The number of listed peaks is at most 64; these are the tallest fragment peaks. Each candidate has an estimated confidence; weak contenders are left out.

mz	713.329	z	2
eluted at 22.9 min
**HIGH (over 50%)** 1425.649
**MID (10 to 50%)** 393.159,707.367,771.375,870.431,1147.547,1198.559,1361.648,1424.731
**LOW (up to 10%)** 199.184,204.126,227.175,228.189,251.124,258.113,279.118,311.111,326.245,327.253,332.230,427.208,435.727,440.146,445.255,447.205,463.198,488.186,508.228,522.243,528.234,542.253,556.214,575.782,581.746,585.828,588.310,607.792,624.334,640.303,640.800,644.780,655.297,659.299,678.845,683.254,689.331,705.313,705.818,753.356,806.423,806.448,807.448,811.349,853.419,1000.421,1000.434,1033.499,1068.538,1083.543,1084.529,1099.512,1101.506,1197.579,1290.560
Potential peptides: {"FMNYVM[+15.9949]YEGKK": "firm"}
PTMs: oxidation on M6 | Elemental formula: C65H96N14O18S2 | Explained intensity: 50% | Backbone bonds with an ion: 6 of 10 | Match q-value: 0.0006 | Taxon: Caulobacter vibrioides | Measured neutral mass: 1424.643 Da | Order not shown by the fragments: F1-M2, Y7-E8, G9-K11
Annotated peaks:
| m/z | ion |
|---|---|
| 251.124 | a2 |
| 279.118 | b2 |
| 332.230 | y3 |
| 393.159 | b3 |
| 427.208 | y7-NH3^2 |
| 435.727 | y7^2 |
| 440.146 | int M[+15.9949]YE |
| 556.214 | b4 |
| 624.334 | y5 |
| 655.297 | b5 |
| 753.356 | y6-H2O |
| 771.375 | y6 |
| 853.419 | y7-NH3 |
| 870.431 | y7 |
| 1033.499 | y8 |
| 1083.543 | y9-CH4SO |
| 1147.547 | y9 |
| 1425.649 | p |

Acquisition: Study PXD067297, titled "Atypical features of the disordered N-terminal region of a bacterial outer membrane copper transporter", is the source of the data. Taxon: Caulobacter vibrioides NA1000. The sample: strain: NA1000; medium: PYE. Proteins were proteolysed with trypsin. Instrument used: timsTOF Pro.